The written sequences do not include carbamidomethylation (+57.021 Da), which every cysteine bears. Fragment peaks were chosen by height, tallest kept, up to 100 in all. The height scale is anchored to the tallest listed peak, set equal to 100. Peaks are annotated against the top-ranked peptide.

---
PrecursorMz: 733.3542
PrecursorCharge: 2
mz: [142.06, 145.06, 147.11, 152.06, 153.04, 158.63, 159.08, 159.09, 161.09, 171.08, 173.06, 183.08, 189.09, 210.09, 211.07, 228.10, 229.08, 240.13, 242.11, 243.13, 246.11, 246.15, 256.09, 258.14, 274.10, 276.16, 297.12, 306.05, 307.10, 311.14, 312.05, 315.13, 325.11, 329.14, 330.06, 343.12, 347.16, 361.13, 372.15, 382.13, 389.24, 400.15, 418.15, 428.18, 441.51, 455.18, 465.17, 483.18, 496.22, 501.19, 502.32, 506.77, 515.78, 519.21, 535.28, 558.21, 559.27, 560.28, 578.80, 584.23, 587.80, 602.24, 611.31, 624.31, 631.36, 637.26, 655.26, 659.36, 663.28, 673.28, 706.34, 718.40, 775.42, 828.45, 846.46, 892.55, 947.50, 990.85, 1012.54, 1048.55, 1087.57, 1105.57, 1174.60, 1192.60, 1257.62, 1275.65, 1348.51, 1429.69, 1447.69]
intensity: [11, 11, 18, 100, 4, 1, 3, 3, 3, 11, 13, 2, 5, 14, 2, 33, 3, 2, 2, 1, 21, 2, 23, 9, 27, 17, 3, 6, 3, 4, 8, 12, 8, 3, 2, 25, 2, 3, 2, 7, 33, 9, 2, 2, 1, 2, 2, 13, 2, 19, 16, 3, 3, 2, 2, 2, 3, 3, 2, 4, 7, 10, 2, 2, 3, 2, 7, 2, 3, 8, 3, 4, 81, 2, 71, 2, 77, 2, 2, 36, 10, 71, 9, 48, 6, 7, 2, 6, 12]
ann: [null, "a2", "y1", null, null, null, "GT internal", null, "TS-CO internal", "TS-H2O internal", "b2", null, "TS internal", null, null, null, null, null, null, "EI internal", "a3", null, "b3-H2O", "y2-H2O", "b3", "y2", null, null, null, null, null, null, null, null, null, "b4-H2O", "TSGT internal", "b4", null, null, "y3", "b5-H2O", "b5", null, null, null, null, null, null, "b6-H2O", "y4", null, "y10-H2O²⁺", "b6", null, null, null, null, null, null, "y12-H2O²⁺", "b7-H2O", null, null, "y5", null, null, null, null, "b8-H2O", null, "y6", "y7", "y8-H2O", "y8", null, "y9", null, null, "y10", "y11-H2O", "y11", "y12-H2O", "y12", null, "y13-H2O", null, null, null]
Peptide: N[+0.9840]GTSGTTAGSEILEK (high)
Modifications: deamidation on N1 | Formula: C59H100N16O27 | Calculated mass: 1464.6944 Da | Intensity explained: 69% | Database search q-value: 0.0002 | Taxon: Caenorhabditis elegans | Observed mass: 1464.694 Da | Stretches of unproven order: N1-G2

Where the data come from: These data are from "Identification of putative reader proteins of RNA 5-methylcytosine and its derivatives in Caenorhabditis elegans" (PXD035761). Organism: Caenorhabditis elegans. Recorded for this sample: material: whole worm lysate, RNA bait pulldown; time: gravid adult; medium: NGM plates with E. coli HB101. Digestion enzyme: trypsin. MS/MS acquired on Q Exactive. The peak lists were processed by MaxQuant, which moves fragments of known charge to their 1+ m/z.